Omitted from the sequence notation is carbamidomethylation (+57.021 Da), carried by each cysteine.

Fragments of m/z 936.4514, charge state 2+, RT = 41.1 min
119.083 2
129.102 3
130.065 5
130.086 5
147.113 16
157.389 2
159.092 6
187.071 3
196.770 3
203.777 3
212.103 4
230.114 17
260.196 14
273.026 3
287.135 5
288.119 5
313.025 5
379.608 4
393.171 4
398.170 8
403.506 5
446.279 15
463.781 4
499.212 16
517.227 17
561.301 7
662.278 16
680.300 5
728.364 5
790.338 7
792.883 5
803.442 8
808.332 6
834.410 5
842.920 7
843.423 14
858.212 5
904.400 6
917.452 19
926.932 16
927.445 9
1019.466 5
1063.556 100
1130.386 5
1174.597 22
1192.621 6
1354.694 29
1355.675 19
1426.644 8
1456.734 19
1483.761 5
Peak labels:
147.113  y1 +K
260.196  y2 +I
446.279  y3 +W
561.301  y4 +D
803.442  y6 +NK
1063.556  y8 +PY
1354.694  y10 +YQ
728.364  y11++ +T
842.920  y13++ +TQ
187.071  b2 +AD
288.119  b3 +T
517.227  b5 +QT
680.300  b6 +Y
129.102  y1-H2O
130.086  y1-NH3
1174.597  y9-NH3
834.410  y13-NH3++
398.170  b4-H2O
499.212  b5-H2O
662.278  b6-H2O
790.338  b7-H2O
926.932  parent-H2O++
927.445  parent-NH3++
212.103  internal TQ-H2O
230.114  internal TQ
159.092  imm(W)
843.423  y13++ isotope
Best hit: ADTQTYQPYNKDWIK via the M+1 peak
Posterior probability: 0.90
Chemical formula: C85H123N21O27
Theoretical neutral mass: 1869.8897 Da
Bond coverage: 11 of 14
Source protein: Enhancer of rudimentary homolog (ERH, P84090)

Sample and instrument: Organism: Homo sapiens. The enzyme used for digestion was trypsin. For these spectra the fragmentation method was HCD.